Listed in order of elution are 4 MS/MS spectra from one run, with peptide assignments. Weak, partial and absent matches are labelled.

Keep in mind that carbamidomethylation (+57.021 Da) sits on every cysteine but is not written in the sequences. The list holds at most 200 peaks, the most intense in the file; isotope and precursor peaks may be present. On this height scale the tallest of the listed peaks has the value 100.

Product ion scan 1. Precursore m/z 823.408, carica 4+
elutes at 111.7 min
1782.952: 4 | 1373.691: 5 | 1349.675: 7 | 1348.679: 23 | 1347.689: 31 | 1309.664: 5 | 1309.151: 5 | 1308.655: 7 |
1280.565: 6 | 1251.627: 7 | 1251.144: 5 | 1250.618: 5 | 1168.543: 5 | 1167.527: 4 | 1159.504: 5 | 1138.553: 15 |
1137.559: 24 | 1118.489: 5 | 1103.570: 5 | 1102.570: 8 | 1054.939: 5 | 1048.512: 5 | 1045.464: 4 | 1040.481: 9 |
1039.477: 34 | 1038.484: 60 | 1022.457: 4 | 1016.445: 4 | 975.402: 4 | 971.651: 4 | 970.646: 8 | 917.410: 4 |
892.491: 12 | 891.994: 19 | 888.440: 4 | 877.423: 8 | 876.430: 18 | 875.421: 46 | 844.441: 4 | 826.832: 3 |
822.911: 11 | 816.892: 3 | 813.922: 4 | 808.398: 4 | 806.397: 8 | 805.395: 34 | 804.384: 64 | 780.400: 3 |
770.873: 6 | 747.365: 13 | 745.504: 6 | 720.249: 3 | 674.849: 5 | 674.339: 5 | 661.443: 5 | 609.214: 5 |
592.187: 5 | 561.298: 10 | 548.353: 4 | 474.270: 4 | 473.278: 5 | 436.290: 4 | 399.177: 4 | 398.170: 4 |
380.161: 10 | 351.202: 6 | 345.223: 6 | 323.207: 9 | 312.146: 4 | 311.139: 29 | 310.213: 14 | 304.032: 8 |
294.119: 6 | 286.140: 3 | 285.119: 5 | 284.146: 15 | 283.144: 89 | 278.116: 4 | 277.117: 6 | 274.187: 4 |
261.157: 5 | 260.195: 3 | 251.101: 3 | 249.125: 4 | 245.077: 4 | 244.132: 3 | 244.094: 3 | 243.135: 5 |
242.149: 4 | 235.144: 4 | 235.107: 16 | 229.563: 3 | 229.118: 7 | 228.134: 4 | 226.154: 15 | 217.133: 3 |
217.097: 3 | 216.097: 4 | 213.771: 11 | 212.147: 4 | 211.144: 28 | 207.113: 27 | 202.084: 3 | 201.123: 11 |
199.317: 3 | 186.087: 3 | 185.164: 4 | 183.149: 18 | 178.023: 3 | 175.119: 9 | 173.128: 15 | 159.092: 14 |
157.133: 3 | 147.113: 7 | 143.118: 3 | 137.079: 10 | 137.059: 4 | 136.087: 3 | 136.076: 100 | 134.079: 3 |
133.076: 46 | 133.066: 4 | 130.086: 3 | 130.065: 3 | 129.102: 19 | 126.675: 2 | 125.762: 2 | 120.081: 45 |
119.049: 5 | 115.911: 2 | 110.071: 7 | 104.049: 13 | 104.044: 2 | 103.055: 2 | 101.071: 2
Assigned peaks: 175.119 = y1, 345.223 = y3, 474.270 = y4, 561.298 = y5, 747.365 = y7, 804.384 = y8, 875.421 = y9, 1038.484 = y10, 1137.559 = y11, 1250.618 = y12, 1347.689 = y13, 674.339 = y13++, 1782.952 = y17, 891.994 = y17++, 1251.144 = y23++, 1308.655 = y24++, 311.139 = b2, 398.170 = b3, 380.161 = b3-H2O, 283.144 = a2, 183.149 = internal-IP-CO, 186.087 = internal-AGG, 207.113 = internal-FS-CO, 211.144 = internal-IP, 216.097 = internal-NE-CO, 217.097 = internal-FS-H2O, 226.154 = internal-PK, 235.107 = internal-FS, 243.135 = internal-EI, 244.094 = internal-NE, 245.077 = internal-EN[+0.9840], 249.125 = internal-FE-CO, 251.101 = internal-SY, 277.117 = internal-FE, 310.213 = internal-PLV, 323.207 = internal-PKP, 436.290 = internal-PPKI, 473.278 = internal-PLVY, 548.353 = internal-PKPPK, 661.443 = internal-PKPPKI, 120.081 = F immonium, 136.076 = Y immonium, 137.079 = Y immonium M+1, 212.147 = internal-IP M+1, 284.146 = a2 M+1, 876.430 = y9 M+1, 892.491 = y17++ M+1, 1138.553 = y11 M+1, 1251.627 = y12 M+1, 1309.151 = y24++ M+1
Top candidate: YFSFEN[+0.9840]SYNEPKPPKIPLVYAGGESEIGR with an M+1 precursor
Chance of being right: 50%
Alternative assignments: YFSFENSYN[+0.9840]EPKPPKIPLVYAGGESEIGR with an M+1 precursor, probability 35%

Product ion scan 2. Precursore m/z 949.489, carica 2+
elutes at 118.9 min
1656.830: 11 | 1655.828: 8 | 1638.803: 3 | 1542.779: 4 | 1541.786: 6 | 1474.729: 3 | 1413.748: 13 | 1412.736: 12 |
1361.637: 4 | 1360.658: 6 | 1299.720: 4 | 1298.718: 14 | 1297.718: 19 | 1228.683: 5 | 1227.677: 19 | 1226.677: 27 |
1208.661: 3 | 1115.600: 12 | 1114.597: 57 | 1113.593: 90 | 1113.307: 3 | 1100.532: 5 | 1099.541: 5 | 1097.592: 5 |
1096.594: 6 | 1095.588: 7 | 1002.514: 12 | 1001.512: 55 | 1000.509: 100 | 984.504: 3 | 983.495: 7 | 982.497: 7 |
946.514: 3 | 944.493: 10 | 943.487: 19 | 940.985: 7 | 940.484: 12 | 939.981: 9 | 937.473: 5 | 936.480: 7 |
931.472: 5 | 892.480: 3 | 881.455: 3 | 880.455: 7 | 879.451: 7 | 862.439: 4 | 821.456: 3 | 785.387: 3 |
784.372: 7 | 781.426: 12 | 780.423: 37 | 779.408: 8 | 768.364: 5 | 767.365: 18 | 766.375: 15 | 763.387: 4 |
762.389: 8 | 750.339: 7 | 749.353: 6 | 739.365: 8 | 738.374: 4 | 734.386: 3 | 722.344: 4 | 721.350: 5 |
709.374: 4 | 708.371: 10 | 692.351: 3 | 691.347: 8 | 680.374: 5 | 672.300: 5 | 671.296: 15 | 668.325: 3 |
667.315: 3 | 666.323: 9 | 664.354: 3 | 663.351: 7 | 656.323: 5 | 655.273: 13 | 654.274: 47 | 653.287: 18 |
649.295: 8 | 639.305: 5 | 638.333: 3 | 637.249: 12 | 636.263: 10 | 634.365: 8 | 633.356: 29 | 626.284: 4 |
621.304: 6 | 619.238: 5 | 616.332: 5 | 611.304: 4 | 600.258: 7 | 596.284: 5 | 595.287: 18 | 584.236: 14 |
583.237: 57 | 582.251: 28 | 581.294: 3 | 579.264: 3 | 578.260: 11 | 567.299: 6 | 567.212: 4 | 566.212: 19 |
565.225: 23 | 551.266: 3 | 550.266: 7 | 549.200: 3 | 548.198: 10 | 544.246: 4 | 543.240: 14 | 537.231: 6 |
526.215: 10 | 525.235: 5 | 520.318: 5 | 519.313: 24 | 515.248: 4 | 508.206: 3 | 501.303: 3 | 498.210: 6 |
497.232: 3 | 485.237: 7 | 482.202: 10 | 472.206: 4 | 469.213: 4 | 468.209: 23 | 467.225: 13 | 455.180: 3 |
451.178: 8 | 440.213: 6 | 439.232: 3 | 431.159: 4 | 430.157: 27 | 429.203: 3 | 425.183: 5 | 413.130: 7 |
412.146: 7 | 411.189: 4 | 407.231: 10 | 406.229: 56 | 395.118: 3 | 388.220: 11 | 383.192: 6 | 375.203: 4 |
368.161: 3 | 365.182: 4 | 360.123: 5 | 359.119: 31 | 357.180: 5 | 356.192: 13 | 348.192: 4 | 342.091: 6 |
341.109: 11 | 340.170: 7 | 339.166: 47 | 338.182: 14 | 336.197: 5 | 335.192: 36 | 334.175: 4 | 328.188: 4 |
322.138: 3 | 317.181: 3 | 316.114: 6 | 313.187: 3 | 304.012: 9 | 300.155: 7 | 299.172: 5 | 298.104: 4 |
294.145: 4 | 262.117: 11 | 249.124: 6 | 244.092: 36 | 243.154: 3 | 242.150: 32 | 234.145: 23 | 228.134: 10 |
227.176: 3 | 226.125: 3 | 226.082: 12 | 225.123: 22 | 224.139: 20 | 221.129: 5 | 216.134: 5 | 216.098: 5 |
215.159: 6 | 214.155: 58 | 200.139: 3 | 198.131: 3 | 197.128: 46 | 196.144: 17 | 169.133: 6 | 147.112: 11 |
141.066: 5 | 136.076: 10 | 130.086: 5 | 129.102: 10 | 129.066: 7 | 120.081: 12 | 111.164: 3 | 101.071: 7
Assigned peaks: 147.112 = y1, 234.145 = y2, 335.192 = y3, 406.229 = y4, 519.313 = y5, 633.356 = y6, 780.423 = y7, 943.487 = y8, 1000.509 = y9, 1113.593 = y10, 1226.677 = y11, 1297.718 = y12, 1412.736 = y13, 1541.786 = y14, 1655.828 = y15, 242.150 = b2, 356.192 = b3, 485.237 = b4, 600.258 = b5, 671.296 = b6, 129.102 = y1-H2O, 130.086 = y1-NH3, 216.134 = y2-H2O, 317.181 = y3-H2O, 388.220 = y4-H2O, 501.303 = y5-H2O, 616.332 = y6-NH3, 982.497 = y9-H2O, 1095.588 = y10-H2O, 1208.661 = y11-H2O, 762.389 = y14-H2O++, 1638.803 = y15-NH3, 224.139 = b2-H2O, 225.123 = b2-NH3, 338.182 = b3-H2O, 339.166 = b3-NH3, 467.225 = b4-H2O, 468.209 = b4-NH3, 582.251 = b5-H2O, 583.237 = b5-NH3, 653.287 = b6-H2O, 654.274 = b6-NH3, 766.375 = b7-H2O, 879.451 = b8-H2O, 936.480 = b9-H2O, 1099.541 = b10-H2O, 1100.532 = b10-NH3, 1360.658 = b12-H2O, 1361.637 = b12-NH3, 1474.729 = b13-NH3, 101.071 = a1, 214.155 = a2, 939.981 = p-H2O++, 200.139 = internal-LN-CO, 216.098 = internal-NE-CO, 226.082 = internal-NE-H2O, 227.176 = internal-IL, 228.134 = internal-LN, 244.092 = internal-NE, 262.117 = internal-FN, 298.104 = internal-EDA-H2O, 299.172 = internal-NIA, 300.155 = internal-DAI, 316.114 = internal-EDA, 334.175 = internal-LGY, 341.109 = internal-NED-H2O, 359.119 = internal-NED, 368.161 = internal-GYF, 375.203 = internal-FNI, 425.183 = internal-YFN, 430.157 = internal-NEDA, 472.206 = internal-LNED, 482.202 = internal-GYFN, 120.081 = F immonium, 136.076 = Y immonium, 215.159 = a2 M+1, 226.125 = b2-NH3 M+1, 243.154 = b2 M+1, 336.197 = y3 M+1, 340.170 = b3-NH3 M+1, 360.123 = internal-NED M+1, 407.231 = y4 M+1, 431.159 = internal-NEDA M+1, 469.213 = b4-NH3 M+1, 520.318 = y5 M+1, 584.236 = b5-NH3 M+1, 634.365 = y6 M+1, 655.273 = b6-NH3 M+1, 672.300 = b6 M+1, 781.426 = y7 M+1, 880.455 = b8-H2O M+1, 881.455 = b8-H2O M+2, 940.484 = p-H2O++ M+1, 940.985 = p-H2O++ M+2, 944.493 = y8 M+1, 983.495 = y9-H2O M+1, 984.504 = y9-H2O M+2, 1001.512 = y9 M+1, 1002.514 = y9 M+2, 1096.594 = y10-H2O M+1, 1097.592 = y10-H2O M+2, 1114.597 = y10 M+1, 1115.600 = y10 M+2, 1227.677 = y11 M+1, 1228.683 = y11 M+2, 1298.718 = y12 M+1, 1299.720 = y12 M+2, 1413.748 = y13 M+1, 1542.779 = y14 M+1, 1656.830 = y15 M+1
Top candidate: QLNEDAILGYFNIATSK with an M+1 precursor
Chance of being right: 99%
Modified residues: none
Molecular formula: C85H133N21O28
Backbone bonds with an ion: 15 of 16

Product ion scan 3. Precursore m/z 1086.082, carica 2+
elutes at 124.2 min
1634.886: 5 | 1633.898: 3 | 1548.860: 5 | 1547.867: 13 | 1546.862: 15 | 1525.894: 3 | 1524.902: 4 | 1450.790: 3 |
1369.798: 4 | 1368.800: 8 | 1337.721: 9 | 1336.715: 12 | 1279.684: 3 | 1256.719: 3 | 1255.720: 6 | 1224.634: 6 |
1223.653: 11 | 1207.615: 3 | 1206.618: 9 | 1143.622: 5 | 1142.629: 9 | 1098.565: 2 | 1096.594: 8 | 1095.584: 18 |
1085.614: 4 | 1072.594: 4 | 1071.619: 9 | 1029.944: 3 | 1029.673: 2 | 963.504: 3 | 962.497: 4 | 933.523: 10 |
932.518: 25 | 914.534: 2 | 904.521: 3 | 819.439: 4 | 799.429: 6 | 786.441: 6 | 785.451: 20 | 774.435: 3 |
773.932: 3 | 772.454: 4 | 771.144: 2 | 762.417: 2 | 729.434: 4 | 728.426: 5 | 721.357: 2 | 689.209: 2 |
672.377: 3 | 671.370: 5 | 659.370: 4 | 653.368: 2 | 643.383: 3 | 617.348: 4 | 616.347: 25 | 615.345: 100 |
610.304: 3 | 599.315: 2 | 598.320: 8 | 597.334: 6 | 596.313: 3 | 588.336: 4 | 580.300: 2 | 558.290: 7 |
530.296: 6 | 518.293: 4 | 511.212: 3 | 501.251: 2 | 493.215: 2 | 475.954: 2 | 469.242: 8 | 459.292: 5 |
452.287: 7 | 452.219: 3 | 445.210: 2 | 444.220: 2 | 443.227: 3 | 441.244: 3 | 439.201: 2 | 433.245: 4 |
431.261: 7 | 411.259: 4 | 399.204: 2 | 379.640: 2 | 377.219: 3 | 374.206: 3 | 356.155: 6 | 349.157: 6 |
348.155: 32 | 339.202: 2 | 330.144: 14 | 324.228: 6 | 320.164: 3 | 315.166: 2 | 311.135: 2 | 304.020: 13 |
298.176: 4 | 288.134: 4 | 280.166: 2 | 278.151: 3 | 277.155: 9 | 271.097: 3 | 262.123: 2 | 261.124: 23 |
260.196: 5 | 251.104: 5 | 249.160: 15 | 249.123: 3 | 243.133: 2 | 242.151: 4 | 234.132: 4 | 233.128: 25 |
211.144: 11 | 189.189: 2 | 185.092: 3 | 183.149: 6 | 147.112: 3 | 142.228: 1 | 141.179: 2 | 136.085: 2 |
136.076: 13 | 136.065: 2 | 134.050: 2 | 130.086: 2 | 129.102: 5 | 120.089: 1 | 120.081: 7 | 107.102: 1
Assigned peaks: 147.112 = y1, 260.196 = y2, 431.261 = y4, 518.293 = y5, 615.345 = y6, 728.426 = y7, 785.451 = y8, 932.518 = y9, 1095.584 = y10, 1223.653 = y11, 1336.715 = y12, 1546.862 = y14, 773.932 = y14++, 1633.898 = y15, 277.155 = b2, 374.206 = b3, 721.357 = b6, 129.102 = y1-H2O, 130.086 = y1-NH3, 597.334 = y6-H2O, 598.320 = y6-NH3, 1206.618 = y11-NH3, 249.160 = a2, 183.149 = internal-PI-CO, 185.092 = internal-SP, 211.144 = internal-PI, 233.128 = internal-YP-CO, 242.151 = internal-LQ, 251.104 = internal-YS, 261.124 = internal-YP, 280.166 = internal-SPI-H2O, 298.176 = internal-SPI, 324.228 = internal-PIL, 330.144 = internal-PYS-H2O, 348.155 = internal-PYS, 356.155 = internal-PSGN, 411.259 = internal-SPIL, 445.210 = internal-PYSP, 452.287 = internal-PILQ, 469.242 = internal-PSGNL, 558.290 = internal-PYSPI, 762.417 = internal-PILQYF, 120.081 = F immonium, 136.076 = Y immonium, 234.132 = internal-YP-CO M+1, 349.157 = internal-PYS M+1, 616.347 = y6 M+1, 617.348 = y6 M+2, 729.434 = y7 M+1, 774.435 = y14++ M+1, 933.523 = y9 M+1, 1096.594 = y10 M+1, 1207.615 = y11-NH3 M+1, 1337.721 = y12 M+1, 1547.867 = y14 M+1, 1548.860 = y14 M+2
Top candidate: IYPYSPILQYFGIPSGNLK with an M+1 precursor
Chance of being right: 99%
Modified residues: none
Molecular formula: C106H156N22O27
Backbone bonds with an ion: 16 of 18

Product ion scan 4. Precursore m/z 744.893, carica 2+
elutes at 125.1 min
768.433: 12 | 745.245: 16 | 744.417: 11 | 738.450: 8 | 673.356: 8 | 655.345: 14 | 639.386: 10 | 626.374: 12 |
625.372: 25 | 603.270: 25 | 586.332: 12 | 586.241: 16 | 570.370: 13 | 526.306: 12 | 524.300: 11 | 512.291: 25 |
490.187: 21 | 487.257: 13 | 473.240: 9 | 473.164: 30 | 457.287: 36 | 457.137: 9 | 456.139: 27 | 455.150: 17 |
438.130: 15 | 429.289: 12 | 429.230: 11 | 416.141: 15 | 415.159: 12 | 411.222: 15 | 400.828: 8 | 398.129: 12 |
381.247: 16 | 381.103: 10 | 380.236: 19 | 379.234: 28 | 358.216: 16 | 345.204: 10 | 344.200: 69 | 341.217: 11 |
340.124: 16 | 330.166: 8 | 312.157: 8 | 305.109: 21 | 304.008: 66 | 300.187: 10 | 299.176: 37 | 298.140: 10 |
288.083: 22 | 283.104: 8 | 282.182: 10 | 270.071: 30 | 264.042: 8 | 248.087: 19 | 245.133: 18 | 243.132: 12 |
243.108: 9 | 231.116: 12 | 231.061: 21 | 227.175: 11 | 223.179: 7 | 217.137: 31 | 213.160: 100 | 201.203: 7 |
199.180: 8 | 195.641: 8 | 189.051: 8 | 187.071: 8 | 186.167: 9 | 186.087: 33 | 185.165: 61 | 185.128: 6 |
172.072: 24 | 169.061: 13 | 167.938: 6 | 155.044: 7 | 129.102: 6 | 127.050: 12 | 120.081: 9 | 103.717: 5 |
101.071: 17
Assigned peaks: 248.087 = y2, 305.109 = y3, 490.187 = y5, 603.270 = y6, 213.160 = b2, 344.200 = b3, 457.287 = b4, 570.370 = b5, 231.061 = y2-NH3, 288.083 = y3-NH3, 415.159 = y4-H2O, 416.141 = y4-NH3, 473.164 = y5-NH3, 586.241 = y6-NH3, 768.433 = b7-H2O, 185.165 = a2, 429.289 = a4, 243.108 = internal-GQG, 312.157 = internal-LES-H2O, 330.166 = internal-LES, 358.216 = internal-MIL, 429.230 = internal-LESV, 487.257 = internal-MILE, 101.071 = Q immonium, 186.167 = a2 M+1, 345.204 = b3 M+1
Top candidate: IVMILESVLGQGND with an M+1 precursor
Chance of being right: 99%
Modified residues: none
Molecular formula: C64H110N16O22S
Backbone bonds with an ion: 8 of 13

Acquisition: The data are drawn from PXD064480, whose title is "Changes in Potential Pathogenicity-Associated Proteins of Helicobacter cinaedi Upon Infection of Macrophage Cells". The sample under study is from Helicobacter cinaedi CCUG 18818 = ATCC BAA-847. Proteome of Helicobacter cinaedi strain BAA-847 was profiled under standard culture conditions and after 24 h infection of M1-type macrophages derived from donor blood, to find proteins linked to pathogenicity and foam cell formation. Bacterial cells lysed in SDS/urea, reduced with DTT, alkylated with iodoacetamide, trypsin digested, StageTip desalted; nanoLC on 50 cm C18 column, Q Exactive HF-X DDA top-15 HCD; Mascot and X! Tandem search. For digestion, trypsin was used.